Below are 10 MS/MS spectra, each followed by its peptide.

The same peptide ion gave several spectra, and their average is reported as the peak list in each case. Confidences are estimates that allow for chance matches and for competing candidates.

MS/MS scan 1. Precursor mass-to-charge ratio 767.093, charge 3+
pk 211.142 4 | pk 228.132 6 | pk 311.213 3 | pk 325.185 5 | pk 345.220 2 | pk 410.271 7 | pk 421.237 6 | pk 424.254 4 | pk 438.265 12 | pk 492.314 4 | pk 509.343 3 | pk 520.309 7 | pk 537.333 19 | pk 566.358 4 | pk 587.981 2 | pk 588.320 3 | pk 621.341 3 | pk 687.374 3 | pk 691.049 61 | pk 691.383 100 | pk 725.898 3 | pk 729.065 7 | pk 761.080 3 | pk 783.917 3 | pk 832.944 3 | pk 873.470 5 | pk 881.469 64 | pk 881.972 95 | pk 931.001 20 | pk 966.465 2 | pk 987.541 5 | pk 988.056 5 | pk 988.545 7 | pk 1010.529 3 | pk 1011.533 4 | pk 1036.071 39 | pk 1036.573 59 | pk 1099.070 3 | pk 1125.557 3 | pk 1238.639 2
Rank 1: IN(deam)PLVPVDLVIDHSVQVDVAR, 0.99
PTMs: deamidation on N2
Explained intensity: 84%
Residues the ladder does not order: I1-N2, V7-D8, L9-V10, S14-V15, Q16-D18, V19-R21
Interpreted peaks: 345.220 [y3], 687.374 [y6], 873.470 [y8], 1010.529 [y9], 1125.557 [y10], 1238.639 [y11], 725.898 [y13++], 832.944 [y15++], 881.469 [y16++], 931.001 [y17++], 987.541 [y18++], 1036.071 [y19++], 691.049 [y19+++], 421.237 [b4-H2O], 520.309 [b5-H2O], 761.080 [precursor-H2O+++], 691.383 [y19+++ iso1], 881.972 [y16++ iso1], 988.056 [y18++ iso1], 988.545 [y18++ iso2], 1011.533 [y9 iso1], 1036.573 [y19++ iso1]

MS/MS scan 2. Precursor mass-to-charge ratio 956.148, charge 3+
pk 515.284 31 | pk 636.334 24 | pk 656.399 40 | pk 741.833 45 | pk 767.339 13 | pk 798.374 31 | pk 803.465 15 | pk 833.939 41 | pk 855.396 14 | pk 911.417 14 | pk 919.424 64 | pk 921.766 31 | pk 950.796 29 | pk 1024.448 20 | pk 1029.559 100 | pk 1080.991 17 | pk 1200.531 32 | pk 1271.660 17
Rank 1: HAGVC(cam)LETQGFPNAINQPEFPSVVVR, 0.90
PTMs: carbamidomethylation on C5
Explained intensity: 81%
Residues the ladder does not order: H1-E7, T8-F11, P12-A14, P18-E19, P21-R26
Interpreted peaks: 656.399 [y6], 803.465 [y7], 1029.559 [y9], 515.284 [y9++], 1271.660 [y11], 636.334 [y11++], 833.939 [y15++], 767.339 [b7], 1200.531 [b11], 741.833 [b14++], 798.374 [b15++], 855.396 [b16++], 919.424 [b17++]

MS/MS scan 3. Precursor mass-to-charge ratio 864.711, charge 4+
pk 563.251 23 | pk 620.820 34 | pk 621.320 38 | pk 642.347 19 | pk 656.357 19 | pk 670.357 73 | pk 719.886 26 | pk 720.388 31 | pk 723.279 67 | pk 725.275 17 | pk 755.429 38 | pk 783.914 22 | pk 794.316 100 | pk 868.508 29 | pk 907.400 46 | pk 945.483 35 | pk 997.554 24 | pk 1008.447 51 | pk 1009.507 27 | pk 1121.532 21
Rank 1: KGQITNILEENVVQPLLVSTSAITLAC(cam)EC(cam)VR, 0.90
PTMs: carbamidomethylation on C27 and carbamidomethylation on C29
Explained intensity: 95%
Residues the ladder does not order: K1-N6, E10-N11, P15-A22, E28-R31
Interpreted peaks: 563.251 [y4], 723.279 [y5], 794.316 [y6], 907.400 [y7], 1008.447 [y8], 1121.532 [y9], 945.483 [y17++], 1009.507 [y18++], 642.347 [b6], 755.429 [b7], 868.508 [b8], 997.554 [b9], 620.820 [b11++], 670.357 [b12++], 719.886 [b13++], 783.914 [b14++], 621.320 [b11++ iso1], 720.388 [b13++ iso1]

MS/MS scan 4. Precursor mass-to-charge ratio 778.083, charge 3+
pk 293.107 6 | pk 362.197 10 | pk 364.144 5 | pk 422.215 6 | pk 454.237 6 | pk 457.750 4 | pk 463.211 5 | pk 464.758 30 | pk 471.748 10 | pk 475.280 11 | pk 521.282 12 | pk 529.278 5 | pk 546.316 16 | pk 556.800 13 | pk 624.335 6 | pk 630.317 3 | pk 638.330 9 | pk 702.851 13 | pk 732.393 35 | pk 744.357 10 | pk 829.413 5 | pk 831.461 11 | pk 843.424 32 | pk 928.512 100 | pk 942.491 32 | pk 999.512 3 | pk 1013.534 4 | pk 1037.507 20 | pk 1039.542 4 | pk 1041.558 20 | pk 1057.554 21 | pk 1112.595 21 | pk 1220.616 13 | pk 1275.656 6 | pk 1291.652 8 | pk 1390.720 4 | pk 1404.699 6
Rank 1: IKDWSNVVVAYEPVWAIGTGK, 0.99
PTMs: none
Explained intensity: 97%
Protein's organism: Zea mays
Residues the ladder does not order: I1-S5, G18-K21
Interpreted peaks: 362.197 [y4], 475.280 [y5], 546.316 [y6], 732.393 [y7], 831.461 [y8], 928.512 [y9], 464.758 [y9++], 1057.554 [y10], 529.278 [y10++], 1220.616 [y11], 1291.652 [y12], 1390.720 [y13], 630.317 [b5], 744.357 [b6], 843.424 [b7], 422.215 [b7++], 942.491 [b8], 471.748 [b8++], 1041.558 [b9], 521.282 [b9++], 1112.595 [b10], 556.800 [b10++], 1275.656 [b11], 638.330 [b11++], 1404.699 [b12], 702.851 [b12++], 1039.542 [y10-H2O], 1037.507 [y19-NH3++], 293.107 [internal YE], 364.144 [internal AYE], 454.237 [internal PVWA], 463.211 [internal VAYE], 624.335 [internal PVWAIG]

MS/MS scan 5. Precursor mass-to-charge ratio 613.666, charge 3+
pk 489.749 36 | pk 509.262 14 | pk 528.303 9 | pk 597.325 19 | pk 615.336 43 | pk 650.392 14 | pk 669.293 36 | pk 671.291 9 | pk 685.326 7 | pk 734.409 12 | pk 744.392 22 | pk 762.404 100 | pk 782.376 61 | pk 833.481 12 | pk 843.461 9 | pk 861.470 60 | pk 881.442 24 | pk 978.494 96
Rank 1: KGAISASFVPVLC(cam)GSAFK, 0.90
PTMs: carbamidomethylation on C13
Explained intensity: 95%
Residues the ladder does not order: K1-A6, G14-K18
Interpreted peaks: 509.262 [y5], 669.293 [y6], 782.376 [y7], 881.442 [y8], 978.494 [y9], 489.749 [y9++], 528.303 [b6], 615.336 [b7], 762.404 [b8], 861.470 [b9], 597.325 [b7-H2O], 744.392 [b8-H2O], 843.461 [b9-H2O], 734.409 [a8], 833.481 [a9]

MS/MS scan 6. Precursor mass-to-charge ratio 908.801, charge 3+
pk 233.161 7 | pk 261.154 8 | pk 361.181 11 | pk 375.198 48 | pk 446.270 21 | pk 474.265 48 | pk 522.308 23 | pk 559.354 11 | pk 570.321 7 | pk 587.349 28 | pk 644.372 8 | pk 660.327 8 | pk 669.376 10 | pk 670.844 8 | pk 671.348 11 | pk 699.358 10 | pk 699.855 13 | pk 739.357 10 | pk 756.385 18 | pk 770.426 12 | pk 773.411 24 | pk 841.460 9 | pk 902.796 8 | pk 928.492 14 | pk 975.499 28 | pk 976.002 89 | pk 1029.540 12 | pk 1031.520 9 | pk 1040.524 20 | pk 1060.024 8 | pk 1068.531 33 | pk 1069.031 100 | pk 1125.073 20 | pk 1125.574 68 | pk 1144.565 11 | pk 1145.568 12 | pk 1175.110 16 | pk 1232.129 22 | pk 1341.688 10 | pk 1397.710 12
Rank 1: IFN(deam)VLGEPIDN(deam)LGPVDTSATFPIHR, 0.99
PTMs: deamidation on N3 and deamidation on N11
Explained intensity: 61%
Protein's organism: Zea mays
Residues the ladder does not order: I1-F2, P8-L12, P14-V15, P22-R25
Interpreted peaks: 522.308 [y4], 669.376 [y5], 770.426 [y6], 841.460 [y7], 928.492 [y8], 1029.540 [y9], 1144.565 [y10], 670.844 [y12++], 1397.710 [y13], 699.358 [y13++], 976.002 [y18++], 1040.524 [y19++], 1069.031 [y20++], 1125.574 [y21++], 1175.110 [y22++], 261.154 [b2], 1031.520 [y19-H2O++], 1060.024 [y20-H2O++], 570.321 [b5-H2O], 756.385 [b7-H2O], 233.161 [a2], 902.796 [precursor-H2O+++], 671.348 [y12++ iso1], 699.855 [y13++ iso1], 1145.568 [y10 iso1]

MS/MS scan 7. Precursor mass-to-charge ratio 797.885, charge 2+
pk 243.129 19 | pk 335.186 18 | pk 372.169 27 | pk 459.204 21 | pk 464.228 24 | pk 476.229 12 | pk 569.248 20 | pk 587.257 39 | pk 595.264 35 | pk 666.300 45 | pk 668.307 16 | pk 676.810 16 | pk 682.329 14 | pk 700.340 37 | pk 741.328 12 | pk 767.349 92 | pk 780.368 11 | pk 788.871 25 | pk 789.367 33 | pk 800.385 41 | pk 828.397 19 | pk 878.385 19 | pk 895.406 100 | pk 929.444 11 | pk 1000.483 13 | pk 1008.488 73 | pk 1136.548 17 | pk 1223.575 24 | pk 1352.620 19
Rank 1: LEESQLQTAMETSK, 0.99
PTMs: none
Explained intensity: 92%
Residues the ladder does not order: T12-K14
Interpreted peaks: 335.186 [y3], 464.228 [y4], 595.264 [y5], 666.300 [y6], 767.349 [y7], 895.406 [y8], 1008.488 [y9], 1136.548 [y10], 1223.575 [y11], 1352.620 [y12], 676.810 [y12++], 741.328 [y13++], 243.129 [b2], 372.169 [b3], 459.204 [b4], 587.257 [b5], 700.340 [b6], 828.397 [b7], 929.444 [b8], 1000.483 [b9], 878.385 [y8-NH3], 668.307 [y12-NH3++], 569.248 [b5-H2O], 682.329 [b6-H2O], 788.871 [precursor-H2O++], 789.367 [precursor-NH3++]

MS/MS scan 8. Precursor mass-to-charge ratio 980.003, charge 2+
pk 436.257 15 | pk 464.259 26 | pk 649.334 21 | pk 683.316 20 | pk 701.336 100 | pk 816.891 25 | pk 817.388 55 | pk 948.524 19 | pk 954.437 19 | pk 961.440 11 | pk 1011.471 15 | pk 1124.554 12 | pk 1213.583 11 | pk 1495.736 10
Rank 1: INVHGGAVSLGHPLGC(cam)SGAR, 0.90
PTMs: carbamidomethylation on C16
Explained intensity: 60%
Residues the ladder does not order: I1-V3, G5-A7, V8-S9, P13-R20
Interpreted peaks: 817.388 [y8], 954.437 [y9], 1011.471 [y10], 1124.554 [y11], 1495.736 [y16], 816.891 [y17++], 464.259 [b4], 649.334 [b7], 948.524 [b10], 436.257 [a4]

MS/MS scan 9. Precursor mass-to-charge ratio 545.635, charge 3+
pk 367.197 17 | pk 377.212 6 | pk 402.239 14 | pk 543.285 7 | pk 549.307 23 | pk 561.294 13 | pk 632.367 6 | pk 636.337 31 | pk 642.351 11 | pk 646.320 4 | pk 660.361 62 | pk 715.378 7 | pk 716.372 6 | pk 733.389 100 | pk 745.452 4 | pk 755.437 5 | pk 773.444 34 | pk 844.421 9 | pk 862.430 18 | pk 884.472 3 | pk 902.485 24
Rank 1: KFTPSVIEPSFGIGR, 0.99
PTMs: none
Explained intensity: 99%
Residues the ladder does not order: K1-T3, P4-S5, G12-R15
Interpreted peaks: 402.239 [y4], 549.307 [y5], 636.337 [y6], 733.389 [y7], 367.197 [y7++], 862.430 [y8], 377.212 [b3], 561.294 [b5], 660.361 [b6], 773.444 [b7], 902.485 [b8], 715.378 [y7-H2O], 844.421 [y8-H2O], 543.285 [b5-H2O], 642.351 [b6-H2O], 755.437 [b7-H2O], 884.472 [b8-H2O], 632.367 [a6], 745.452 [a7], 716.372 [y7-H2O iso1]

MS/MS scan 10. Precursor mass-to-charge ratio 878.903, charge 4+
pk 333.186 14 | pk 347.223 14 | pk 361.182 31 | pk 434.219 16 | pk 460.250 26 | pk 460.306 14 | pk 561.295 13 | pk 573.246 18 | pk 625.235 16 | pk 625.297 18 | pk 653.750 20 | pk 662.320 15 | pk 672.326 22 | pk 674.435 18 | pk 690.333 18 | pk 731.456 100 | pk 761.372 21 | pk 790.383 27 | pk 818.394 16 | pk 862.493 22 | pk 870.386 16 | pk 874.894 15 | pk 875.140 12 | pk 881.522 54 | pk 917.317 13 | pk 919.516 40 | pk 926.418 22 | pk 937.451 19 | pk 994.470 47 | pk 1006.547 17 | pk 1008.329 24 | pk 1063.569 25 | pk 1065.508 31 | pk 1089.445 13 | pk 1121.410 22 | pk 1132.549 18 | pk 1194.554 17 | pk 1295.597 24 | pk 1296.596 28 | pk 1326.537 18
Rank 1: KEAEN(deam)C(cam)DC(cam)LQGFQVC(cam)HSLGGGTGSGMGTLLISK, 0.90
PTMs: deamidation on N5, carbamidomethylation on C6, carbamidomethylation on C8 and carbamidomethylation on C15
Explained intensity: 41%
Residues the ladder does not order: K1-N5, C6-C8, F12-L18, G19-T22, T28-L29, I31-K33
Interpreted peaks: 347.223 [y3], 460.306 [y4], 674.435 [y6], 731.456 [y7], 862.493 [y8], 919.516 [y9], 1006.547 [y10], 1063.569 [y11], 1132.549 [y23++], 573.246 [b5], 1008.329 [b8], 1121.410 [b9], 625.235 [b10++], 653.750 [b11++], 1089.445 [b18++]

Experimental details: The sample was sourced from Zea mays. Frag. method: CID.